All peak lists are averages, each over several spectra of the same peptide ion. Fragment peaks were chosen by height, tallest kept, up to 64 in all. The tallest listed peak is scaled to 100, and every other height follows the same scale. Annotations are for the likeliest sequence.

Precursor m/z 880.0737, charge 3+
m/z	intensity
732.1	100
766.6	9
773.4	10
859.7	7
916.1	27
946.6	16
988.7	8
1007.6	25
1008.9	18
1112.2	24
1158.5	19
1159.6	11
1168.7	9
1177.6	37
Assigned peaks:
  946.6 y9
  732.1 y14++
  1158.5 b7-H2O
  916.1 b14-H2O++
  773.4 y7-NH3 or y15-H2O++
  1159.6 b7-H2O 13C
Top candidate: (itraq8)-YYEDEATPTGTC(cam)GVC(cam)VLGGER (60%)

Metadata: Sample from Arabidopsis thaliana. How were the ions fragmented? By CID. The fragment scans are low resolution (about ±0.5 m/z).